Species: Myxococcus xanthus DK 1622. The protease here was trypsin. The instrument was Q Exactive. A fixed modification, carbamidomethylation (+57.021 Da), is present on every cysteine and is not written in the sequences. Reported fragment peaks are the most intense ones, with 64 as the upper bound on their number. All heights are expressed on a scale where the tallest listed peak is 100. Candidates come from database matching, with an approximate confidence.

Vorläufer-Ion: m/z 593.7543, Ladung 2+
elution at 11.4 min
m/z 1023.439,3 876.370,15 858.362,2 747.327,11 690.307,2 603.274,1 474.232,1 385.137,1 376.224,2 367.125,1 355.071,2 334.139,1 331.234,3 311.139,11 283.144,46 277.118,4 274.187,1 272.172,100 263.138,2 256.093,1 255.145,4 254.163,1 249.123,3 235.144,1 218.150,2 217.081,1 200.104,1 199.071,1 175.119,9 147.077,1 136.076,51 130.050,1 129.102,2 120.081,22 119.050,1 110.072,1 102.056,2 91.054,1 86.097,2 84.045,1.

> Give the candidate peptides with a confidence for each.
YFEGSESDPR
Assignment confidence: confident

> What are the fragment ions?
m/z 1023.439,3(y9) 876.370,15(y8) 858.362,2(y8-H2O) 747.327,11(y7) 690.307,2(y6) 603.274,1(y5) 474.232,1(y4) 385.137,1(none) 376.224,2(none) 367.125,1(none) 355.071,2(none) 334.139,1(internal-FEG) 331.234,3(none) 311.139,11(b2) 283.144,46(a2) 277.118,4(internal-FE) 274.187,1(none) 272.172,100(y2) 263.138,2(none) 256.093,1(none) 255.145,4(y2-NH3) 254.163,1(y2-H2O) 249.123,3(internal-FE-CO) 235.144,1(none) 218.150,2(none) 217.081,1(internal-SE) 200.104,1(none) 199.071,1(internal-SE-H2O) 175.119,9(y1) 147.077,1(none) 136.076,51(Imm-Y) 130.050,1(none) 129.102,2(none) 120.081,22(Imm-F) 119.050,1(none) 110.072,1(none) 102.056,2(Imm-E) 91.054,1(none) 86.097,2(none) 84.045,1(Imm-E-H2O).

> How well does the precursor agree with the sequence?
The theoretical value, m/z 593.7542, yields a relative error of +0.2 ppm.

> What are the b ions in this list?
b2.

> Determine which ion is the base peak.
Ion y2 is the peak at m/z 272.172: the last 2 residues (PR), charge 1+.

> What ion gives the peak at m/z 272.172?
The ion y2 accounts for m/z 272.172: the last 2 residues (PR), charge 1+.